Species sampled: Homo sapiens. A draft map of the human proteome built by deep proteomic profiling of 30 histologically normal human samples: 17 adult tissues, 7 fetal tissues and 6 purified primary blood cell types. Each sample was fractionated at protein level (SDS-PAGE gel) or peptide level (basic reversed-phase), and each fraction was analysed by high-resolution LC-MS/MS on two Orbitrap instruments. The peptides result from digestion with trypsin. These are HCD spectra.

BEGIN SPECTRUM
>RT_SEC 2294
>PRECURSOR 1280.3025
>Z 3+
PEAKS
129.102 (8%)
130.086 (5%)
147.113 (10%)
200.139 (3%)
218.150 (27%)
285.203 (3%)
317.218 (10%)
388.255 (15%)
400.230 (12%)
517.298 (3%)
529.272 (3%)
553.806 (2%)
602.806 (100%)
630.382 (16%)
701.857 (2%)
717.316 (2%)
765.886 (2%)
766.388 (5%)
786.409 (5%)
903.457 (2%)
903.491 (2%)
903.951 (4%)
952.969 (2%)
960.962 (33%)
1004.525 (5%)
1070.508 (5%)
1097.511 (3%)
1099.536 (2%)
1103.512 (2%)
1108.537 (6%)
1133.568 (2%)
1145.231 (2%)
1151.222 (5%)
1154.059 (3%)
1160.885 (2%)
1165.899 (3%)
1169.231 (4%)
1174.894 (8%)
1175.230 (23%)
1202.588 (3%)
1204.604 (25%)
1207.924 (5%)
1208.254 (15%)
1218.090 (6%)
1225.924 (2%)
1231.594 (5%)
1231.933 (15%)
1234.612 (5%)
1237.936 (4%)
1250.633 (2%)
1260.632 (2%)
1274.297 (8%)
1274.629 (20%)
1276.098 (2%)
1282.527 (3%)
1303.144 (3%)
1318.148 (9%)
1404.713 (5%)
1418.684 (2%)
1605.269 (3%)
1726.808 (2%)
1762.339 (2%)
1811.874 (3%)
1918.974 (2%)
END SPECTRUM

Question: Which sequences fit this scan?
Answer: KRDEKERFDPTQFQDC[+57.0215]IIQGLTETGTDLEAVAK (prob. 99%)

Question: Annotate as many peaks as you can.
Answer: 147.113 y1 | 218.150 y2 | 317.218 y3 | 388.255 y4 | 517.298 y5 | 630.382 y6 | 1004.525 y10 | 1133.568 y11 | 1234.612 y12 | 1404.713 y14 | 1918.974 y18 | 1318.148 y24^2+ | 285.203 b2 | 400.230 b3 | 529.272 b4 | 786.409 b6 | 1204.604 b9 | 602.806 b9^2+ | 701.857 b11^2+ | 765.886 b12^2+ | 903.457 b14^2+ | 960.962 b15^2+ | 1097.511 b17^2+ | 1154.059 b18^2+ | 1218.090 b19^2+ | 1303.144 b21^2+ | 1605.269 b27^2+ | 129.102 y1-H2O | 130.086 y1-NH3 | 200.139 y2-H2O | 1274.297 precursor-H2O^3+ | 1274.629 precursor-NH3^3+ | 717.316 int. PTQFQD | 903.951 b14^2+ 13C

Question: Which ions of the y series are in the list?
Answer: y1, y2, y3, y4, y5, y6, y10, y11, y12, y14, y18 and y24.

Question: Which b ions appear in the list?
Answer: b2, b3, b4, b6, b9, b11, b12, b14, b15, b17, b18, b19, b21 and b27.

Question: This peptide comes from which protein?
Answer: eIF5-mimic protein 2 (BZW1, Q7L1Q6), residues 20 to 52.